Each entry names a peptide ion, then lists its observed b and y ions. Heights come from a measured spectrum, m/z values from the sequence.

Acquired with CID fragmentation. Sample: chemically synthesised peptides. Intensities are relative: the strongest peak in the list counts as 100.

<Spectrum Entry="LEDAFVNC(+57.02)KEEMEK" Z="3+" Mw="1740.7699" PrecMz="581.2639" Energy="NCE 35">
<mz_values>204.102 243.134 268.623 276.155 358.161 397.192 407.196 429.198 477.207 534.228 536.238 539.255 576.266 603.777 657.297 665.281 668.298 675.335 692.815 733.818 750.329 789.378 793.376 798.339 814.850 949.408 953.407 1067.450 1166.518 1313.586 1335.589</mz_values>
<intensity_values>1 8 1 1 2 1 1 1 1 3 1 1 1 1 9 1 1 1 11 1 100 1 1 1 17 1 1 1 1 1 1</intensity_values>
<label>"y3(2+)" "b2" "y4(2+)" "y2" "b3" "y6(2+)" "y3" "b4" "y7(2+)" "y8(2+)" "y4" "b9(2+)" "b5" "b10(2+)" "y10(2+)" "y5" "b11(2+)" "b6" "y11(2+)" "b12(2+)" "y12(2+)" "b7" "y6" "b13(2+)" "y13(2+)" "b8" "y7" "y8" "y9" "y10" "b11"</label>
</Spectrum>

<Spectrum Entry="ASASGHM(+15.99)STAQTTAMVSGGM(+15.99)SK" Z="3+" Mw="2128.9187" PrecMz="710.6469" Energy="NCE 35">
<mz_values>234.145 248.115 256.117 291.631 317.146 329.634 341.165 373.150 374.167 381.180 406.686 423.674 438.202 442.204 495.223 511.226 523.222 543.252 573.746 582.255 607.281 624.270 642.800 659.788 681.324 693.324 725.308 736.840 745.293 774.843 810.357 812.364 818.359 846.341 846.869 875.380 883.401 907.398 917.378 948.898 950.914 984.449 986.432 992.414 1029.948 1045.437 1085.497 1146.484 1213.555 1247.532 1284.592 1318.569 1449.610</mz_values>
<intensity_values>6 1 2 1 3 3 5 3 4 8 1 2 19 4 78 3 14 9 13 100 7 22 14 69 70 79 36 2 2 71 16 65 98 9 9 19 37 2 5 42 2 16 3 22 5 10 7 5 1 3 1 1 1</intensity_values>
<label>"y2" "y5(2+)" "b6(2+)" "y6(2+)" "b4" "b7(2+)" "y7(2+)" "b8(2+)" "b5" "y3" "y8(2+)" "b9(2+)" "y4" "y9(2+)" "y5" "b6" "b11(2+)" "y11(2+)" "b12(2+)" "y6" "y12(2+)" "b13(2+)" "y13(2+)" "b14(2+)" "y7" "y14(2+)" "b15(2+)" "y15(2+)" "b8" "b16(2+)" "y16(2+)" "y8" "b17(2+)" "b9" "b18(2+)" "b19(2+)" "y9" "y18(2+)" "b10" "b20(2+)" "y19(2+)" "y10" "y20(2+)" "b21(2+)" "y21(2+)" "b11" "y11" "b12" "y12" "b13" "y13" "b14" "b15"</label>
</Spectrum>

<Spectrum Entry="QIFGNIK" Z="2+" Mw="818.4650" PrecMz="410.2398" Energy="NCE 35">
<mz_values>147.113 216.134 242.150 260.197 289.668 346.211 374.240 389.218 431.261 560.283 578.330 673.367 691.414</mz_values>
<intensity_values>5 1 12 23 73 1 4 1 100 1 77 1 1</intensity_values>
<label>"y1" "y4(2+)" "b2" "y2" "y5(2+)" "y6(2+)" "y3" "b3" "y4" "b5" "y5" "b6" "y6"</label>
</Spectrum>

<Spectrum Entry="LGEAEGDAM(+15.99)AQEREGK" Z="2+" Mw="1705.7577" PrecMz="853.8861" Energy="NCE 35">
<mz_values>300.155 333.177 371.193 489.278 500.235 518.248 557.257 604.272 618.321 668.794 672.284 687.801 704.312 743.321 746.379 752.323 768.833 780.833 797.344 817.416 890.356 961.393 964.452 1035.489 1089.452 1150.516 1207.537 1218.494 1336.580 1374.595 1407.617 1503.638 1536.659 1560.659 1593.681</mz_values>
<intensity_values>4 3 5 26 10 5 4 12 25 12 81 3 66 11 22 9 20 7 25 43 5 5 18 100 8 12 53 9 13 7 5 14 1 5 1</intensity_values>
<label>"b3" "y3" "b4" "y4" "b5" "y9(2+)" "b6" "y11(2+)" "y5" "y12(2+)" "b7" "b13(2+)" "y13(2+)" "b8" "y6" "b14(2+)" "y14(2+)" "b15(2+)" "y15(2+)" "y7" "b9" "b10" "y8" "y9" "b11" "y10" "y11" "b12" "y12" "b13" "y13" "b14" "y14" "b15" "y15"</label>
</Spectrum>

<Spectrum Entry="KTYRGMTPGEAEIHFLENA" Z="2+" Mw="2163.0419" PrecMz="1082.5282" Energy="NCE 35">
<mz_values>333.140 393.213 446.225 496.753 522.261 549.314 561.274 593.293 606.336 615.293 661.314 663.820 714.344 730.352 737.376 786.385 808.375 838.424 843.436 859.920 886.425 916.462 935.477 967.957 972.479 980.983 992.498 1018.481 1038.004 1043.516 1121.541 1172.558 1192.578 1229.580 1321.620 1326.632 1427.680 1434.705 1558.721 1571.763 1615.742 1718.832 1771.843 1831.916 1934.906</mz_values>
<intensity_values>1 1 2 1 2 6 1 6 3 1 4 2 1 28 10 26 3 20 14 73 5 70 3 9 27 100 12 35 93 17 26 3 8 3 40 40 8 47 2 30 5 4 1 1 1</intensity_values>
<label>"y3" "b3" "y4" "b9(2+)" "y9(2+)" "b4" "b10(2+)" "y5" "b5" "y11(2+)" "b12(2+)" "y12(2+)" "y13(2+)" "y6" "b6" "b14(2+)" "y15(2+)" "b7" "y7" "b15(2+)" "y16(2+)" "b16(2+)" "b8" "y17(2+)" "y8" "b17(2+)" "b9" "y18(2+)" "b18(2+)" "y9" "b10" "y10" "b11" "y11" "b12" "y12" "y13" "b13" "y14" "b14" "y15" "b15" "y16" "b16" "y17"</label>
</Spectrum>

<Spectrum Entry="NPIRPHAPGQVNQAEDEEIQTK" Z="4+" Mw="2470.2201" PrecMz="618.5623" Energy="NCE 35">
<mz_values>212.103 241.148 245.155 248.160 262.817 295.168 325.187 356.861 358.204 374.198 376.219 389.884 393.722 427.899 431.711 470.585 470.759 481.288 489.303 496.233 531.751 534.789 578.341 584.323 641.344 652.802 702.336 705.373 715.400 716.354 740.892 747.388 766.365 786.400 786.437 843.402 862.415 862.927 878.921 883.490 927.448 940.511 947.451 991.458 991.969 1062.495 1068.570 1130.569 1190.554 1304.596</mz_values>
<intensity_values>1 1 4 12 1 1 1 1 11 6 21 1 8 17 12 100 100 2 36 13 30 22 5 37 33 6 1 95 2 1 65 18 5 4 4 1 61 61 3 2 6 1 1 62 62 15 1 1 1 1</intensity_values>
<label>"b2" "b4(2+)" "y4(2+)" "y2" "b7(3+)" "b8(3+)" "b3" "b10(3+)" "b6(2+)" "y6(2+)" "y3" "b11(3+)" "b7(2+)" "b12(3+)" "y7(2+)" "b13(3+)" "b9(2+)" "b4" "y4" "y8(2+)" "y9(2+)" "b10(2+)" "b5" "b11(2+)" "b12(2+)" "y11(2+)" "y12(2+)" "b13(2+)" "b6" "y19(3+)" "b14(2+)" "y6" "y13(2+)" "y21(3+)" "b7" "y15(2+)" "y7" "b16(2+)" "y16(2+)" "b8" "b17(2+)" "b9" "y17(2+)" "y8" "b18(2+)" "y9" "b10" "y20(2+)" "y10" "y11"</label>
</Spectrum>

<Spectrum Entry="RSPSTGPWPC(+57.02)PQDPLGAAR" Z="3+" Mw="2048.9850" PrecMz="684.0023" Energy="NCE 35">
<mz_values>244.140 244.153 246.156 265.140 292.679 317.193 341.193 342.177 350.193 374.215 414.222 428.225 435.217 462.749 483.743 487.299 529.273 542.764 563.759 584.352 586.294 591.290 612.285 676.314 699.378 732.856 733.828 761.367 782.354 811.891 827.437 838.896 867.407 869.426 902.925 903.933 924.490 938.444 947.449 966.479 1084.520 1126.510 1181.573 1223.563 1351.621 1464.705 1466.648</mz_values>
<intensity_values>2 2 2 1 1 1 3 2 1 3 2 3 7 14 5 2 5 3 28 15 9 100 6 4 6 8 12 5 6 7 2 4 7 77 9 9 39 7 2 1 4 9 16 1 1 1 1</intensity_values>
<label>"b2" "y5(2+)" "y2" "b5(2+)" "y6(2+)" "y3" "b3" "b7(2+)" "y7(2+)" "y4" "y8(2+)" "b4" "b8(2+)" "y9(2+)" "b9(2+)" "y5" "b5" "y10(2+)" "b10(2+)" "y6" "b6" "y11(2+)" "b11(2+)" "b12(2+)" "y7" "y13(2+)" "b13(2+)" "y14(2+)" "b14(2+)" "y15(2+)" "y8" "b15(2+)" "b16(2+)" "b8" "b17(2+)" "y17(2+)" "y9" "b18(2+)" "y18(2+)" "b9" "y10" "b10" "y11" "b11" "b12" "y13" "b13"</label>
</Spectrum>

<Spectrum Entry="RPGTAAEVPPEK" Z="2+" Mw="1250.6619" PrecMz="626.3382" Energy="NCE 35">
<mz_values>254.161 276.155 311.183 342.177 349.690 373.208 385.208 391.711 412.230 440.238 470.261 471.251 483.267 488.764 548.288 553.285 554.305 569.329 683.347 698.372 769.409 782.416 840.446 879.468 941.494 976.521 998.515 1095.568 1105.564</mz_values>
<intensity_values>4 3 2 17 1 9 20 3 2 4 73 19 3 13 7 9 4 30 39 1 1 100 1 7 1 3 5 5 16</intensity_values>
<label>"b2" "y2" "b3" "b7(2+)" "y6(2+)" "y3" "y7(2+)" "b8(2+)" "b4" "b9(2+)" "y4" "y9(2+)" "b5" "b10(2+)" "y11(2+)" "b11(2+)" "b6" "y5" "b7" "y6" "y7" "b8" "y8" "b9" "y9" "b10" "y10" "y11" "b11"</label>
</Spectrum>

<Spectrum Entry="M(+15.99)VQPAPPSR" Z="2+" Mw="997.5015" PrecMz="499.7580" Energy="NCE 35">
<mz_values>175.119 228.632 247.111 262.151 264.150 312.677 359.204 375.170 376.706 426.240 456.257 472.222 527.294 543.260 624.346 640.312 737.365 752.405 824.397 851.473</mz_values>
<intensity_values>1 3 16 1 2 1 4 52 16 1 34 1 2 23 100 2 1 20 1 1</intensity_values>
<label>"y1" "y4(2+)" "b2" "y2" "y5(2+)" "y6(2+)" "y3" "b3" "y7(2+)" "y8(2+)" "y4" "b4" "y5" "b5" "y6" "b6" "b7" "y7" "b8" "y8"</label>
</Spectrum>

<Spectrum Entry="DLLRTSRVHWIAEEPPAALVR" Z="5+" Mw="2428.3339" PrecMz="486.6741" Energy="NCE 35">
<mz_values>175.119 194.139 229.658 265.176 274.187 281.500 300.179 313.703 342.202 343.695 360.209 362.229 387.271 422.235 458.309 471.280 483.609 491.272 498.303 526.623 526.790 529.346 539.809 581.993 599.351 626.398 632.849 634.339 644.687 676.372 686.383 689.391 696.720 719.392 723.451 724.910 734.415 752.415 772.110 789.431 794.436 842.484 852.494 853.952 872.486 902.479 941.553 966.526 981.536 986.524 1052.573</mz_values>
<intensity_values>7 3 11 1 23 1 2 18 2 3 1 17 40 3 100 28 1 1 6 19 19 52 8 4 6 20 4 13 4 2 1 7 1 2 1 3 1 1 1 7 1 1 1 7 1 3 1 1 1 1 1</intensity_values>
<label>"y1" "y3(2+)" "y4(2+)" "y5(2+)" "y2" "b7(3+)" "b5(2+)" "y6(2+)" "b3" "b6(2+)" "b9(3+)" "y7(2+)" "y3" "b10(3+)" "y4" "b8(2+)" "b12(3+)" "y9(2+)" "b4" "b13(3+)" "y10(2+)" "y5" "b9(2+)" "y15(3+)" "b5" "y6" "b10(2+)" "b16(3+)" "y17(3+)" "y12(2+)" "b6" "b11(2+)" "y18(3+)" "b19(3+)" "y7" "b12(2+)" "y19(3+)" "b20(3+)" "y20(3+)" "b13(2+)" "y14(2+)" "b7" "y8" "b14(2+)" "y15(2+)" "b15(2+)" "b8" "y17(2+)" "y9" "b17(2+)" "y10"</label>
</Spectrum>

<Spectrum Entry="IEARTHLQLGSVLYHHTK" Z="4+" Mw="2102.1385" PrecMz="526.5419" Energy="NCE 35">
<mz_values>174.764 229.119 243.134 248.160 261.643 266.813 286.164 299.836 314.171 317.179 328.847 343.174 347.854 354.693 354.873 373.880 385.219 385.549 399.716 402.891 411.235 428.235 449.251 465.930 470.272 473.609 475.264 492.767 511.616 522.278 531.806 545.298 560.317 571.320 573.649 597.332 603.833 619.336 621.011 641.849 653.367 664.025 685.342 698.391 708.379 709.909 791.441 798.426 817.444 821.463 859.970 895.495 897.494 928.500 949.521 984.526 995.534 1041.548 1062.605 1119.627 1154.632 1282.690 1305.727</mz_values>
<intensity_values>1 2 11 6 7 1 1 3 6 4 8 12 2 26 26 1 18 18 11 5 27 3 8 77 5 3 49 4 19 2 10 3 23 1 6 7 31 24 62 20 97 54 38 10 100 47 15 10 1 9 13 2 1 1 2 1 1 3 1 1 2 1 1</intensity_values>
<label>"y4(3+)" "y5(3+)" "b2" "y2" "y4(2+)" "y6(3+)" "b5(2+)" "y7(3+)" "b3" "b8(3+)" "y8(3+)" "y5(2+)" "y9(3+)" "b6(2+)" "b9(3+)" "b10(3+)" "y3" "y10(3+)" "y6(2+)" "b11(3+)" "b7(2+)" "y11(3+)" "y7(2+)" "y12(3+)" "b4" "b13(3+)" "b8(2+)" "y8(2+)" "y13(3+)" "y4" "b9(2+)" "y14(3+)" "b10(2+)" "b5" "b15(3+)" "y15(3+)" "b11(2+)" "b16(3+)" "y16(3+)" "y11(2+)" "b12(2+)" "y17(3+)" "y5" "y12(2+)" "b6" "b13(2+)" "b14(2+)" "y6" "y14(2+)" "b7" "b15(2+)" "y15(2+)" "y7" "b16(2+)" "b8" "y8" "y17(2+)" "y9" "b9" "b10" "y10" "y11" "b12"</label>
</Spectrum>

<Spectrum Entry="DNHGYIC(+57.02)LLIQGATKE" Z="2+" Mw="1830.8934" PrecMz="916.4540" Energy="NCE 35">
<mz_values>276.155 367.136 377.203 424.158 430.248 448.240 487.213 505.262 543.755 566.805 587.221 600.298 623.347 633.320 664.327 692.838 700.305 728.356 733.390 746.404 778.880 801.919 842.927 858.941 859.488 860.336 972.572 973.420 1086.504 1132.603 1199.588 1245.687 1327.646 1384.668 1408.750 1455.705 1465.772 1556.753 1602.831 1684.848</mz_values>
<intensity_values>3 8 10 7 2 3 4 20 3 3 24 3 1 16 3 4 32 5 9 33 6 100 39 96 96 24 14 23 41 58 46 40 30 5 15 19 47 11 1 1</intensity_values>
<label>"y2" "b3" "y3" "b4" "y8(2+)" "y4" "b8(2+)" "y5" "b9(2+)" "y10(2+)" "b5" "b10(2+)" "y11(2+)" "y6" "b11(2+)" "b12(2+)" "b6" "b13(2+)" "y13(2+)" "y7" "b14(2+)" "y14(2+)" "b15(2+)" "y15(2+)" "y8" "b7" "y9" "b8" "b9" "y10" "b10" "y11" "b11" "b12" "y12" "b13" "y13" "b14" "y14" "b15"</label>
</Spectrum>

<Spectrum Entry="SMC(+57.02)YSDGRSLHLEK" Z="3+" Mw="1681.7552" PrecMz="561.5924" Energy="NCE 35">
<mz_values>195.123 219.080 276.155 320.195 379.110 389.239 470.272 479.181 522.697 526.298 542.174 571.302 579.239 629.206 639.382 647.769 652.833 704.311 726.414 732.849 744.233 768.832 798.369 801.254 882.516 939.537 1054.564 1157.471</mz_values>
<intensity_values>1 4 1 1 2 1 12 1 1 2 2 5 1 1 1 1 12 1 1 100 2 2 1 1 1 1 1 1</intensity_values>
<label>"y3(2+)" "b2" "y2" "y5(2+)" "b3" "y3" "y8(2+)" "b8(2+)" "b9(2+)" "y4" "b4" "y10(2+)" "b10(2+)" "b5" "y5" "b11(2+)" "y11(2+)" "b12(2+)" "y6" "y12(2+)" "b6" "b13(2+)" "y13(2+)" "b7" "y7" "y8" "y9" "b10"</label>
</Spectrum>

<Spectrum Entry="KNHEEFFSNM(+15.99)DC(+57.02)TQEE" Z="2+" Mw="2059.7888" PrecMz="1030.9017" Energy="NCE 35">
<mz_values>380.204 405.162 506.209 509.247 510.233 567.254 638.289 666.240 698.285 778.301 781.267 785.358 828.825 892.854 928.302 932.426 957.375 966.854 1019.458 1042.345 1129.377 1133.501 1276.446 1280.536 1395.563 1423.514 1552.557 1555.594 1656.642 1681.599 1784.700 1818.658 1932.701</mz_values>
<intensity_values>3 3 4 6 3 1 16 13 2 3 6 29 4 55 6 57 100 7 11 4 26 13 19 10 25 11 4 6 7 2 1 6 1</intensity_values>
<label>"b3" "y3" "y4" "b4" "b8(2+)" "b9(2+)" "b5" "y5" "b11(2+)" "b12(2+)" "y6" "b6" "b13(2+)" "b14(2+)" "y7" "b7" "b15(2+)" "y15(2+)" "b8" "y8" "y9" "b9" "y10" "b10" "b11" "y11" "y12" "b12" "b13" "y13" "b14" "y14" "y15"</label>
</Spectrum>